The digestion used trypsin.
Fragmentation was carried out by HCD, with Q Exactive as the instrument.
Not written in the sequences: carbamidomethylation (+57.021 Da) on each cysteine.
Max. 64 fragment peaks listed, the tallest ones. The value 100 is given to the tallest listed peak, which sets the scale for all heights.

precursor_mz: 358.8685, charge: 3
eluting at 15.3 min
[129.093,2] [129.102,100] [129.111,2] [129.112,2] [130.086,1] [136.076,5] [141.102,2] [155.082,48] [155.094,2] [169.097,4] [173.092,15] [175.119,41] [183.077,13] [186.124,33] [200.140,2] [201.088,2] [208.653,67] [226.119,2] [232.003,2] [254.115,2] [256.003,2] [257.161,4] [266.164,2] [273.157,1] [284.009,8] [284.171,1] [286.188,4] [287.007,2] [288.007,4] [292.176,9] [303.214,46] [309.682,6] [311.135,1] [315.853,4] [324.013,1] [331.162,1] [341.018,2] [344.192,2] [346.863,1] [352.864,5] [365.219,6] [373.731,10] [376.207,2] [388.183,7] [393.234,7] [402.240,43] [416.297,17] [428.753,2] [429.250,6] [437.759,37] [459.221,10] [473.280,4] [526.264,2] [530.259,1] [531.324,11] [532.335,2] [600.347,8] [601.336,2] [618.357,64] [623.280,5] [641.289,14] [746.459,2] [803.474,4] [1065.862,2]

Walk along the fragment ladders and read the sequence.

The precursor appears at m/z 358.8685 with charge 3+; its neutral mass is 1073.584 Da.

We read the y series from the C-terminus, starting from water plus a proton (19.018):
y1 175.119: +156.101 = R
y2 303.214: +128.095 = K
y3 416.297: +113.083 = L/I
y4 531.324: +115.027 = perhaps D
y5 618.357: +87.033 = S
y6 746.459: +128.102 = K
y7 803.474: +57.015 = G
What is left from the last y ion to MH+: 271.12 = possibly D + R (order not shown)

Together the steps give [271.12 Da]GKS[115.027 Da]LKR, with each open stretch written as its mass. I and L are not distinguished.

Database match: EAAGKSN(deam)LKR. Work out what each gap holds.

The gap of 271.12 is EAA, calculated 271.117.
The gap of 115.027 is N(deam), calculated 115.027.
Whole peptide: calculated 1073.583 Da, measured 1073.584.

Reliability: very strong
Assignments: y3++ 208.653, y5 618.357, y2 303.214, y7++ 402.240, y1 175.119, y8++ 437.759, int GK 186.124, y3 416.297, a2 173.092, b7-H2O 641.289, b2-H2O 183.077, y4 531.324, y6++ 373.731, y8+++ 292.176, y5-H2O 600.347, int GKSN(deam) 388.183, y7-H2O++ 393.234, y6-NH3++ 365.219, y5++ 309.682, y8-NH3++ 429.250, parent-H2O+++ 352.864, y2-NH3 286.188, y9++ 473.280, int AGK 257.161, y9+++ 315.853, y7 803.474, y5-NH3 601.336, b2 201.088, y4++ 266.164, y8-H2O++ 428.753, y6 746.459, Imm-R 129.112, b6-H2O 526.264, b3-H2O 254.115, y3-NH3++ 200.140, int AGKS 344.192, b4-H2O 311.135, int KSN(deam) 331.162, int GKS 273.157